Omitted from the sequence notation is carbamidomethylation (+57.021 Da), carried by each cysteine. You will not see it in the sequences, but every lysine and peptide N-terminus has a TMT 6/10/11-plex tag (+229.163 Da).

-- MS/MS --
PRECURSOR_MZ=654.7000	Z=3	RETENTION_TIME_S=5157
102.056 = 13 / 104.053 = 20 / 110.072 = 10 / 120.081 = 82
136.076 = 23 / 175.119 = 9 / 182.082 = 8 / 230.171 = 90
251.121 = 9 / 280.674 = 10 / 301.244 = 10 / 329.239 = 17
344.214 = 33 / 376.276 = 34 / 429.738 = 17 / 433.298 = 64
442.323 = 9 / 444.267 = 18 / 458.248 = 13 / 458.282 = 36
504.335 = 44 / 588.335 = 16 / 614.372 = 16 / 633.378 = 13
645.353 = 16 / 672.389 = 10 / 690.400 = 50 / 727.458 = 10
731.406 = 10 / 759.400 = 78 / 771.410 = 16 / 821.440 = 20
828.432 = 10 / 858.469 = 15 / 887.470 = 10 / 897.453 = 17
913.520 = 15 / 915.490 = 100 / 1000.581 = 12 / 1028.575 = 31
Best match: NPFGNVGLLMGEAGK
Confidence in the match: highly likely
PTMs: only the fixed ones
Chemical formula: C82[13C]8H146N20[15N]2O24S
Intensity explained: 73%
Bond coverage: 13 of 14
Source protein: Very long-chain specific acyl-CoA dehydrogenase, mitochondrial (Acadvl, P50544)
Precursor neutral mass: 1961.078 Da
Peak identities: 376.276 = y1 | 433.298 = y2 | 504.335 = y3 | 633.378 = y4 | 690.400 = y5 | 821.440 = y6 | 344.214 = b1 | 588.335 = b3 | 645.353 = b4 | 759.400 = b5 | 858.469 = b6 | 915.490 = b7 | 1028.575 = b8 | 672.389 = y5-H2O | 731.406 = a5 | 1000.581 = a8 | 102.056 = immonium E | 104.053 = immonium M | 120.081 = immonium F | 230.171 = cleaved tag

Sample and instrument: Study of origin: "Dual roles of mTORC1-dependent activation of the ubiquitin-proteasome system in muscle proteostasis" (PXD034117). Species of origin: Mus musculus. Experimental condition: material: skeletal muscle. Enzyme: trypsin. The mass spectrometer used for acquisition was Q Exactive HF.